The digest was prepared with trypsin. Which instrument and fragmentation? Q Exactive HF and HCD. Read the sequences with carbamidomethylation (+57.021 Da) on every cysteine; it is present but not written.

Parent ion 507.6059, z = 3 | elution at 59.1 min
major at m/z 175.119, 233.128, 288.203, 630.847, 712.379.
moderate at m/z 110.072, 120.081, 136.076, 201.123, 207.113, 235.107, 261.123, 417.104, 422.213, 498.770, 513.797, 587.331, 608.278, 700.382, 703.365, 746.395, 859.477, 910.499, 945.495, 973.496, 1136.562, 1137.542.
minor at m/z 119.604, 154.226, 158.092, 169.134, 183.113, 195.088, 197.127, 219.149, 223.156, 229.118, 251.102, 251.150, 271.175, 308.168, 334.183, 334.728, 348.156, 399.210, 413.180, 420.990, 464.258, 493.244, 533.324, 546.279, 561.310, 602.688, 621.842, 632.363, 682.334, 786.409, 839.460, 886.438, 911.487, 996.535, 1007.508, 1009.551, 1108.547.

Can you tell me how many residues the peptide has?
The peptide has 12 residues.

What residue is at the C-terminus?
R, arginine.

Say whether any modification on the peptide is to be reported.
Modifications to report: none.

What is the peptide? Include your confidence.
PYSFVARPWEIR
Reliability: firm

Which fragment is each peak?
* 120.081 = F immonium
* 136.076 = Y immonium
* 158.092 = y(1)-NH3
* 175.119 = y(1)
* 207.113 = SF-CO internal
* 233.128 = a(2)
* 235.107 = SF internal
* 251.102 = YS internal
* 261.123 = b(2)
* 271.175 = y(2)-NH3
* 288.203 = y(2)
* 348.156 = b(3)
* 413.180 = PWE internal
* 464.258 = y(7)^2
* 513.797 = y(8)^2
* 587.331 = y(9)^2
* 621.842 = y(10)-H2O^2
* 630.847 = y(10)^2
* 700.382 = y(5)
* 712.379 = y(11)^2
* 839.460 = y(6)-NH3
* 910.499 = y(7)-NH3
* 1009.551 = y(8)-NH3

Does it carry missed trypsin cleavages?
There are none.

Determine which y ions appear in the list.
y1, y2, y5, y7, y8, y9, y10 and y11.

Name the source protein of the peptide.
NADH-ubiquinone oxidoreductase 75 kDa subunit, mitochondrial (ND-75, Q94511), residues 249 to 260 (shared; other genes: 1).